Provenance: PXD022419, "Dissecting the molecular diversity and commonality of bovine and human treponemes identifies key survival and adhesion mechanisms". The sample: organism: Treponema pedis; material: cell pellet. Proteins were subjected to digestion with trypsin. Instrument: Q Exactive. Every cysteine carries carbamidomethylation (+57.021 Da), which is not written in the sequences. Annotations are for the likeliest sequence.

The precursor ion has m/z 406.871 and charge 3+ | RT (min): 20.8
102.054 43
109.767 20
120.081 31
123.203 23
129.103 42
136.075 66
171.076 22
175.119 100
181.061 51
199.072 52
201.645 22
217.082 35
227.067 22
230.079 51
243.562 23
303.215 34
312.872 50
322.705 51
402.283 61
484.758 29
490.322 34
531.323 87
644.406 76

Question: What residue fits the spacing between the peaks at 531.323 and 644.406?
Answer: Gap of 113.083 observed, consistent with residue mass 113.084 for leucine or isoleucine (L/I).

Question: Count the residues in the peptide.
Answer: Residues: 10.

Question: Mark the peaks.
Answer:
175.119  y1 +R
303.215  y2 +K
402.283  y3 +V
201.645  y3²⁺
531.323  y4 +E
644.406  y5 +L
322.705  y5²⁺
227.067  b2-H2O
102.054  a1
217.082  a2
230.079  internal DN

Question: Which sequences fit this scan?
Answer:
  EDTDNLEVKR | 0.99